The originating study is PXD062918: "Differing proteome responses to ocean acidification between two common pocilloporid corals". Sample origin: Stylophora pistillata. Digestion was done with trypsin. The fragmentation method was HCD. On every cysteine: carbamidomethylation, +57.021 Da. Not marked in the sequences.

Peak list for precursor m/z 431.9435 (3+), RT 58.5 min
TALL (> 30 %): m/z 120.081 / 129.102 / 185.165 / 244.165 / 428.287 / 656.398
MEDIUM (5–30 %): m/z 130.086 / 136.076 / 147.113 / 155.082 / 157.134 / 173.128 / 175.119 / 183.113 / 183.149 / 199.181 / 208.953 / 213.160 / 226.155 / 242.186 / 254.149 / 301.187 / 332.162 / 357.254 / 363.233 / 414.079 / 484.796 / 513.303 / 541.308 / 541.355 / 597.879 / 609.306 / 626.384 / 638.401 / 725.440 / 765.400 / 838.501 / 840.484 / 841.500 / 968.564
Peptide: VLLKDSPIALPK
Est. probability: 99%
Next best: n/a
PTMs: none
Chemical formula: C61H108N14O16
Share of listed intensity explained: 62%
Bonds covered: 10 of 11
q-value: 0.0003
Protein match: Xaa-Pro aminopeptidase 1 (Xpnpep1, A0A2B4RH67)
Position in protein: 557-568
Protein's organism: Stylophora pistillata
Precursor neutral mass: 1292.809 Da
Peak assignments: 244.165 [y2]; 129.102 [y1-H2O]; 185.165 [a2]; 428.287 [y4]; 656.398 [b6]; 840.484 [y8]; 147.113 [y1]; 213.160 [b2]; 226.155 [y2-H2O]; 484.796 [y9++]; 130.086 [y1-NH3]; 363.233 [y7++]; 242.186 [int LK]; 357.254 [y3]; 597.879 [y11++]